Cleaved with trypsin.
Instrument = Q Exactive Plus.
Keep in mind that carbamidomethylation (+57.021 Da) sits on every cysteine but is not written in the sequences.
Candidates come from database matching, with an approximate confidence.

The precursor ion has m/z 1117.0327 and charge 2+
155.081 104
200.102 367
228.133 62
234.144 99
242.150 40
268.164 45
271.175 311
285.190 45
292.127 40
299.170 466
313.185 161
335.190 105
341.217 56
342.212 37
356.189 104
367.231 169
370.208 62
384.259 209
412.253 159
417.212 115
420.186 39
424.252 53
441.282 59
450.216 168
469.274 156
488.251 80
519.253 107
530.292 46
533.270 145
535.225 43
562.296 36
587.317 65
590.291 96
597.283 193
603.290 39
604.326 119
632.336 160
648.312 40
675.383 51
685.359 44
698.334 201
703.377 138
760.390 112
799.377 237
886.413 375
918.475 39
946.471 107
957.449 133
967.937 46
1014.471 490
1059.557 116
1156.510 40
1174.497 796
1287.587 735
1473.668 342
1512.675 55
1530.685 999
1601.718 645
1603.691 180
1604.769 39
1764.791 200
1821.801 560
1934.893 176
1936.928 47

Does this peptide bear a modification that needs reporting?
No, nothing to report.

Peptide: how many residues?
It has 22 residues.

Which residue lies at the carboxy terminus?
The residue is lysine (K).

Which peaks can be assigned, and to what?
  1530.685 y14+
  1174.497 y11+
  1287.587 y12+
  1601.718 y15+
  1821.801 y17+
  1014.471 y10+
  299.170 b4+
  886.413 y8+
  200.102 b3+
  1473.668 y13+
  271.175 a4+
  799.377 y7+
  384.259 a5+
  698.334 y6+
  1764.791 y16+
  597.283 y5+
  1934.893 y18+
  450.216 y4+
  632.336 b7+
  412.253 b5+
  469.274 b6+
  703.377 b8+
  957.449 y9+
  1059.557 b11+
  760.390 b9+
  946.471 b10+
  335.190 y3+
  234.144 y2+
  228.133 GAV internal
  441.282 a6+
  341.217 GAVL internal
  1512.675 y14-H2O+
  675.383 a8+
  967.937 y18++
  685.359 b8-H2O+
  292.127 GYA internal
  918.475 a10+

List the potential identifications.
- AGAVLGYAGWLCGASTTFDTSK 99%

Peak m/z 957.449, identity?
The ion at m/z 957.449 is y9+, corresponding to the last 9 residues (ASTTFDTSK), charge 1+.

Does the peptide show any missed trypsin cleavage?
There are none.

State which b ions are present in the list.
b3, b4, b5, b6, b7, b8, b9, b10 and b11.